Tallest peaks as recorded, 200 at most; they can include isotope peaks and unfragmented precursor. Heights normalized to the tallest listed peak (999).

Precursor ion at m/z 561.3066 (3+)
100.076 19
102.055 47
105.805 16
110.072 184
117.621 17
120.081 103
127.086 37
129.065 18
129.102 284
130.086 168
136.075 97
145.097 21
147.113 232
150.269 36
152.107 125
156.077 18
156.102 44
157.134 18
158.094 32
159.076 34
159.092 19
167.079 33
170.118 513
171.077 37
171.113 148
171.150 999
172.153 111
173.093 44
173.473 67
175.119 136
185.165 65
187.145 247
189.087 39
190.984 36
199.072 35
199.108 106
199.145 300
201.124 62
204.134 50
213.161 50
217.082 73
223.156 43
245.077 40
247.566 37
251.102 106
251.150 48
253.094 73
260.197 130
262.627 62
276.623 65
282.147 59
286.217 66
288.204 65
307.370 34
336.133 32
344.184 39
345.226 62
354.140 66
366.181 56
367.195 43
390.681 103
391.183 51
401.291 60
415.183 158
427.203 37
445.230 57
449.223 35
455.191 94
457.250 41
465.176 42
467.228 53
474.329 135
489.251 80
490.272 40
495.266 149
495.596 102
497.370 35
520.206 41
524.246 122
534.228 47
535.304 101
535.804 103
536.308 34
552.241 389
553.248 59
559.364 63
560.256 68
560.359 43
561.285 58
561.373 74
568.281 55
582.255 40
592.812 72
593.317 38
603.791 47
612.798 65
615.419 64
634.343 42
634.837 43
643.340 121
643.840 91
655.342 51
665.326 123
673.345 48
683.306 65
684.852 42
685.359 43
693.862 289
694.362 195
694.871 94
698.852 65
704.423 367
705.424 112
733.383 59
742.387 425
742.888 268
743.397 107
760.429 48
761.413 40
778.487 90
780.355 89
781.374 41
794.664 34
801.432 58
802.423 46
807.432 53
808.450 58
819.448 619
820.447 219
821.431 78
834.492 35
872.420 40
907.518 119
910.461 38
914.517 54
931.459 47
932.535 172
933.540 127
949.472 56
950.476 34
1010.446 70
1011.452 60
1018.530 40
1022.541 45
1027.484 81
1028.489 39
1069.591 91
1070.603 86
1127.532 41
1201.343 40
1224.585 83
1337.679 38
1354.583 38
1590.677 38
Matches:
#1 VVPTTDHIDTEK[+86.0368]LK 0.90
Modifications: hydroxyisobutyrylation on K12
Monoisotopic mass: 1680.8934 Da
Precursor mass error: +2.7 ppm
Matched intensity: 57%
Source protein: TIP41-like protein (Tiprl, Q8BH58)
Position in protein: 129-142
Species: Mus musculus
Residues the ladder does not order: T10-E11
Marked peaks: 102.06 -> immonium E, 110.07 -> immonium H, 129.10 -> y1-H2O, 130.09 -> y1-NH3, 147.11 -> y1, 171.11 -> internal PT-CO, 171.15 -> a2, 172.15 -> a2 M+1, 189.09 -> internal TD-CO, 199.07 -> internal TD-H2O, 199.11 -> internal PT, 199.15 -> b2, 217.08 -> internal TD, 223.16 -> internal HI-CO, 251.15 -> internal HI, 253.09 -> internal DH, 260.20 -> y2, 336.13 -> internal TDH-H2O, 344.18 -> internal EK[+86.0368], 354.14 -> internal TDH, 415.18 -> internal PTTD, 445.23 -> internal TEK[+86.0368], 455.19 -> internal TTDH, 467.23 -> internal TDHI, 474.33 -> y3, 535.30 -> y8^2, 535.80 -> y8^2 M+1, 536.31 -> y8^2 M+2, 552.24 -> internal PTTDH, 553.25 -> internal PTTDH M+1, 560.26 -> internal DTEK[+86.0368], 592.81 -> y9^2, 593.32 -> y9^2 M+1, 643.34 -> y10^2, 643.84 -> y10^2 M+1, 665.33 -> internal PTTDHI, 684.85 -> y11-H2O^2, 685.36 -> y11-H2O^2 M+1, 693.86 -> y11^2, 694.36 -> y11^2 M+1, 704.42 -> y5, 705.42 -> y5 M+1, 733.38 -> y12-H2O^2, 742.39 -> y12^2, 742.89 -> y12^2 M+1, 743.40 -> y12^2 M+2, 801.43 -> y6-H2O, 802.42 -> y6-NH3, 819.45 -> y6, 820.45 -> y6 M+1, 914.52 -> y7-H2O, 932.54 -> y7, 933.54 -> y7 M+1, 1069.59 -> y8, 1070.60 -> y8 M+1

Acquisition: Species of origin: Mus musculus. Proteins were subjected to digestion with trypsin. Measured on Q Exactive Plus (HCD).